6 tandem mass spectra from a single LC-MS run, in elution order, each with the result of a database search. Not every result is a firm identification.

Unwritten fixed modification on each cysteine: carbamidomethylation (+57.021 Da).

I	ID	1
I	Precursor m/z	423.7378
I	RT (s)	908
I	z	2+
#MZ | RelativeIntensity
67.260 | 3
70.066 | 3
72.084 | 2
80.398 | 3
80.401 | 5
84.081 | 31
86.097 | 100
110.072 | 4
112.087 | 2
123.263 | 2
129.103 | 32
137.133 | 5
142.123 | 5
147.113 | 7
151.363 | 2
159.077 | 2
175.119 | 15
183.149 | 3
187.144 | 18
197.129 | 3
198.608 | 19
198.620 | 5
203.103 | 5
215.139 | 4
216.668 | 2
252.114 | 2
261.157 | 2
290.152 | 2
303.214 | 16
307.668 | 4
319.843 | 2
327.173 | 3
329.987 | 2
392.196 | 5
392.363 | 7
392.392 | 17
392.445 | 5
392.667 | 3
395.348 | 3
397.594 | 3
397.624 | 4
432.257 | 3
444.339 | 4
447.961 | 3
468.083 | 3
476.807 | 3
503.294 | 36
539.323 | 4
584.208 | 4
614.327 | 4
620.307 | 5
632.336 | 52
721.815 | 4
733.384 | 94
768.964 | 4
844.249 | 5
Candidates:
1. LTAEERK (fair, 65%)
2. LTEAERK (speculative, 10%)
These differ by one swap of neighbours.
Identified fragments for the first candidate: [(86.097, "L/I immonium"), (733.384, "y6"), (632.336, "y5"), (129.103, "y1-H2O"), (84.081, "K-NH3 immonium"), (187.144, "a2"), (303.214, "y2"), (147.113, "y1"), (307.668, "y5-H2O++"), (215.139, "b2"), (614.327, "y5-H2O"), (197.129, "b2-H2O"), (432.257, "y3"), (112.087, "R-NH3 immonium")]

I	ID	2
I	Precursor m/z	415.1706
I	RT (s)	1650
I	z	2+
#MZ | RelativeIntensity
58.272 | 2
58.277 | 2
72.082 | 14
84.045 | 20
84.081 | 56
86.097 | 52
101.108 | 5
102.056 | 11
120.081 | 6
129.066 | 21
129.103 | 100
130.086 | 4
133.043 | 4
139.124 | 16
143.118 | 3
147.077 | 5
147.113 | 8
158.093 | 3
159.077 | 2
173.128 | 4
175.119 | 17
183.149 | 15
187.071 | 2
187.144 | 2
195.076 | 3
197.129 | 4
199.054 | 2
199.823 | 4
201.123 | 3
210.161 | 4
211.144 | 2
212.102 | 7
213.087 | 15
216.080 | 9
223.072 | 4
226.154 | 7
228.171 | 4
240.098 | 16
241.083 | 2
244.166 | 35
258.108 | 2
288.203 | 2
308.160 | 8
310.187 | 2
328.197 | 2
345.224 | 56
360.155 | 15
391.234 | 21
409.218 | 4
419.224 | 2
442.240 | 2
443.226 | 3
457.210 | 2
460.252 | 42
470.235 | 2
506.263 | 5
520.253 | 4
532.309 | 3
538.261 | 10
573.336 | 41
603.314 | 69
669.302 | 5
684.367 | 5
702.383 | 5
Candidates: no peptide assigned
Part of the spectrum fits: KVPDFPK, charge 2, m/z 415.74; its peaks: y1 147.113, b2 228.171, y2 244.166, y3 391.234, y4 506.263, y5 603.314, b6 684.367, y6 702.383

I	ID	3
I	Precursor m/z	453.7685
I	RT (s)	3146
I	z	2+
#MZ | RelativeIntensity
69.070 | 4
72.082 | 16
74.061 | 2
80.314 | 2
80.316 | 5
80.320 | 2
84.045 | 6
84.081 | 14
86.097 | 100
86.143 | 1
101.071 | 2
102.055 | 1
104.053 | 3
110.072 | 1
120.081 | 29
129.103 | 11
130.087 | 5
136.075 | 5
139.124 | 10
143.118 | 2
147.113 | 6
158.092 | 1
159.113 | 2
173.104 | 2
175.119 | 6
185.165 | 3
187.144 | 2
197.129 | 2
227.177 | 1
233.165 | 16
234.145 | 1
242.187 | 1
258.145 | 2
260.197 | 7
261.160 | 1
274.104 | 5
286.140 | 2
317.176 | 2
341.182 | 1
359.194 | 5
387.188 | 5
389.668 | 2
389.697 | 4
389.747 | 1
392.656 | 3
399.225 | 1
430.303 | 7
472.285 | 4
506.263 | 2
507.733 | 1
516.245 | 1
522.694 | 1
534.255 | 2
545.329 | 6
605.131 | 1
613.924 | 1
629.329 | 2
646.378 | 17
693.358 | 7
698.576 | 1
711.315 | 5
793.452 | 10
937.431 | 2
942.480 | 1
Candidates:
1. LFASDLLK (fair, 75%)
Identified fragments: [(86.097, "L/I immonium"), (120.081, "F immonium"), (646.378, "y6"), (233.165, "a2"), (84.081, "K-NH3 immonium"), (129.103, "y1-H2O"), (793.452, "y7"), (260.197, "y2"), (147.113, "y1"), (274.104, "int(ASD)"), (130.087, "y1-NH3"), (387.188, "int(ASDL)"), (534.255, "b5"), (506.263, "a5"), (629.329, "b6-H2O"), (261.160, "b2"), (516.245, "b5-H2O"), (242.187, "y2-H2O"), (227.177, "int(LL)")]

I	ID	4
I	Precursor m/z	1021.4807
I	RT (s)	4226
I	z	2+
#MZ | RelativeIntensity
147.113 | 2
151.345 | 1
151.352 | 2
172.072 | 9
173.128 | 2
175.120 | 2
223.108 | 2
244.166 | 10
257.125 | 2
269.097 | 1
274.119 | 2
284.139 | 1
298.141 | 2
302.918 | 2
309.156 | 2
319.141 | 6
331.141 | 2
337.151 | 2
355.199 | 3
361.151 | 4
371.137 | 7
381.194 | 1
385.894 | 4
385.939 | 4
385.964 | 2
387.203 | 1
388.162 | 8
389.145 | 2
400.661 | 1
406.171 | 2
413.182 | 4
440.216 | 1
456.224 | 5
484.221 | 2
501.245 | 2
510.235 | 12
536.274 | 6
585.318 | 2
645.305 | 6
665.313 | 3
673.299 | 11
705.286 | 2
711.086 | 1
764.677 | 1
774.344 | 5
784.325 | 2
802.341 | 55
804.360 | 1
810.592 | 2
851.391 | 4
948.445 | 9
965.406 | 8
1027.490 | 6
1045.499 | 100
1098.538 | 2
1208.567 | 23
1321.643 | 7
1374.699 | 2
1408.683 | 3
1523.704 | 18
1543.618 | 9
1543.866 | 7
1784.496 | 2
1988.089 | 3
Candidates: not identified

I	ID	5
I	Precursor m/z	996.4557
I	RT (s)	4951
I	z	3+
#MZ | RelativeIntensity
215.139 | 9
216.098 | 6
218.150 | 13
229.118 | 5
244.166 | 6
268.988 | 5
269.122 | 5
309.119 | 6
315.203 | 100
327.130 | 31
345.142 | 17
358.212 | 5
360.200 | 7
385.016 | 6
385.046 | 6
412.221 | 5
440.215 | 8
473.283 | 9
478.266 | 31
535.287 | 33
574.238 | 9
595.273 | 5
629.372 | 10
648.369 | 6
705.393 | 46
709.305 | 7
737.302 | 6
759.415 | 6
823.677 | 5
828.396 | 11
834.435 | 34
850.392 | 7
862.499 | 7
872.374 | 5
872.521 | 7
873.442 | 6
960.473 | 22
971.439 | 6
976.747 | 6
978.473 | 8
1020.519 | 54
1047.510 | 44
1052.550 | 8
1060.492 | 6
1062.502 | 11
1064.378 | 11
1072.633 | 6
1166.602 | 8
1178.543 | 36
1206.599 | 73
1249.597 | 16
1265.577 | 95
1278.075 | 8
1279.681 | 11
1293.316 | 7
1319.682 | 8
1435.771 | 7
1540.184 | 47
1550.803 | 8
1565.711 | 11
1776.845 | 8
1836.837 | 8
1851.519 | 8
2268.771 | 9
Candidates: unknown

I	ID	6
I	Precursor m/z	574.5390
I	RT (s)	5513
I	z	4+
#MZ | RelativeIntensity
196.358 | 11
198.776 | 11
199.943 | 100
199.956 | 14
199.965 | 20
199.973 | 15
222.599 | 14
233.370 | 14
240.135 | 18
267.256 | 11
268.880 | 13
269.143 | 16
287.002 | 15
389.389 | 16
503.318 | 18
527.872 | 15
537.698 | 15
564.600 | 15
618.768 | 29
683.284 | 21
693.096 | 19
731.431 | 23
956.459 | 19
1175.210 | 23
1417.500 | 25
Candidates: no confident match

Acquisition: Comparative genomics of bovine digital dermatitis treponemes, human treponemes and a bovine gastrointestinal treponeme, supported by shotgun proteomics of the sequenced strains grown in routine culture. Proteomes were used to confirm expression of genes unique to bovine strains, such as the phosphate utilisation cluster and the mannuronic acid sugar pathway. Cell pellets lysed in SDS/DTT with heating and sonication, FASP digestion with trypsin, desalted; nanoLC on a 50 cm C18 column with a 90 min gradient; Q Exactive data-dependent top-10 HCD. Digestion was done with trypsin. Acquisition was done on Q Exactive.